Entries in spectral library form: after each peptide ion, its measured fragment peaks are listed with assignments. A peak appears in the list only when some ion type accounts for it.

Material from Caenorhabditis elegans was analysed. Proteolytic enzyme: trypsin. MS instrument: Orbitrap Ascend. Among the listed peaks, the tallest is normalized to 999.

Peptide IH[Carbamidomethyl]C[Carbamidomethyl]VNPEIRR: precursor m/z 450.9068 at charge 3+
110.07, 47 <imm H>; 112.09, 43 <imm R-NH3>; 175.12, 286 <y(1)>; 222.66, 224 <y(3)^2>;
280.18, 52 <a(2)>; 308.17, 283 <b(2)>; 335.70, 80 <y(5)^2>; 392.72, 44 <y(6)^2>;
413.21, 999 <y(9)^3>; 442.26, 150 <y(7)^2>; 444.30, 51 <y(3)>; 522.27, 825 <y(8)^2>;
619.31, 168 <y(9)^2>; 653.37, 75 <y(5)-NH3>; 681.31, 44 <b(5)>
Match probability: 0.90

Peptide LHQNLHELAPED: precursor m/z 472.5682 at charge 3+
110.07, 89 <imm H>; 116.03, 90 <y(1)-H2O>; 134.04, 478 <y(1)>; 199.11, 94 <internal-PE-CO>;
227.10, 215 <internal-PE>; 245.08, 65 <y(2)-H2O>; 251.15, 201 <b(2)>; 342.13, 88 <y(3)-H2O>;
360.14, 81 <y(3)>; 372.20, 148 <b(6)^2>; 436.72, 635 <b(7)^2>; 493.26, 534 <b(8)^2>;
519.78, 34 <b(9)-H2O^2>; 520.27, 42 <b(9)-NH3^2>; 528.78, 999 <b(9)^2>; 577.31, 47 <b(10)^2>;
606.34, 70 <b(5)>; 641.83, 106 <b(11)^2>; 743.39, 51 <b(6)>; 872.44, 76 <b(7)>;
985.52, 72 <b(8)>; 1056.56, 147 <b(9)>
Match probability: 0.99